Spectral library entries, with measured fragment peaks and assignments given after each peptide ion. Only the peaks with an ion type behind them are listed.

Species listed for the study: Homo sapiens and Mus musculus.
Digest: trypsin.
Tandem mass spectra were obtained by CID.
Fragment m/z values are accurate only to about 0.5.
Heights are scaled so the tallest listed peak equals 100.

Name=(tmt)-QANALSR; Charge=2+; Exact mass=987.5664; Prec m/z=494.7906
158.04, int 11 <y1-NH3>
175.00, int 28 <y1>
245.03, int 18 <y2-NH3>
262.12, int 5 <y2>
330.21, int 11 <a1>
358.13, int 37 <b1>
375.07, int 4 <y3>
429.04, int 16 <b2>
446.15, int 11 <y4>
485.53, int 100 <parent-H2O 2+>
543.18, int 24 <b3>
544.26, int 7 <b3 isotope>
560.29, int 13 <y5>
614.21, int 69 <b4>
615.26, int 10 <b4 isotope>
699.36, int 7 <a5>
796.31, int 8 <b6-H2O>
814.39, int 50 <b6>
815.37, int 10 <b6 isotope>
$$$$
Estimated confidence: firm, 99%